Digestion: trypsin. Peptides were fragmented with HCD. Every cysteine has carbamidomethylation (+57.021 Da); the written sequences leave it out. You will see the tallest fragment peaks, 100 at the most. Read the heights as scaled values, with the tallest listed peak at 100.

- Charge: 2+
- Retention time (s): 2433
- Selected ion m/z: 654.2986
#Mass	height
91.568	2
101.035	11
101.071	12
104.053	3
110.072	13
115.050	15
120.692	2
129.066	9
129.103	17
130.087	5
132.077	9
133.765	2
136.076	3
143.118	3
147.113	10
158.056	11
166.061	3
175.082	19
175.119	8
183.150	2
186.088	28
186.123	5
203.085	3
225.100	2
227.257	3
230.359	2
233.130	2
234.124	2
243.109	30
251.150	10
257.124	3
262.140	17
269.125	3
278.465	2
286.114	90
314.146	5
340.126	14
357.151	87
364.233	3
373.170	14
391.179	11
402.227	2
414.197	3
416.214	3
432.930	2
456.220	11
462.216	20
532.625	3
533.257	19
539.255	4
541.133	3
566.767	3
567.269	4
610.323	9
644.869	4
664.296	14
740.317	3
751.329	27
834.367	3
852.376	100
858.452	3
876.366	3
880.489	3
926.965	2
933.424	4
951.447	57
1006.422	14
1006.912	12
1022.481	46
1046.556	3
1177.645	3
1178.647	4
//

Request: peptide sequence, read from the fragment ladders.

Precursor m/z = 654.2986, charge = 2+, neutral mass = 1306.583 Da.

For the y series, read from the C-terminus and start from water plus a proton (19.018):
y1 147.113: +128.095 = K
y2 262.140: +115.027 = D
y3 391.179: +129.039 = E
y4 462.216: +71.037 = A
y5 533.257: +71.041 = A
y6 664.296: +131.039 = M
y7 751.329: +87.033 = S
y8 852.376: +101.047 = T
y9 951.447: +99.071 = V
y10 1022.481: +71.034 = A
Interval from the last y ion to the full peptide (MH+): 285.11 = unidentified residues

Starting from a proton (1.007), the b series reads from the N-terminus:
b1 101.035: +100.028 = G with the terminal +43.01
b2 158.056: +57.021 = G
b3 286.114: +128.058 = Q
b4 357.151: +71.037 = A
b5 456.220: +99.069 = V

So the match is (carb)-GGQAVTSMAAEDK, and its mass works out to 1306.582 Da.

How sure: almost certain, 99%
Interpreted peaks: y8 at 852.38, b3 at 286.11, b4 at 357.15, y9 at 951.45, y10 at 1022.48, int. GQ at 186.09, y7 at 751.33, y4 at 462.22, y5 at 533.26, y1-H2O at 129.10, y2 at 262.14, y6 at 664.30, b4-NH3 at 340.13, y3-H2O at 373.17, immonium Q at 101.07, b5 at 456.22, b2 at 158.06, b1 at 101.04, y3 at 391.18, y1 at 147.11, y1-NH3 at 130.09, b6-H2O at 539.26, y11-H2O(2+) iso1 at 567.27, int. GQA at 257.12, y11-H2O(2+) at 566.77, immonium M at 104.05, y8-H2O at 834.37, int. MA at 203.09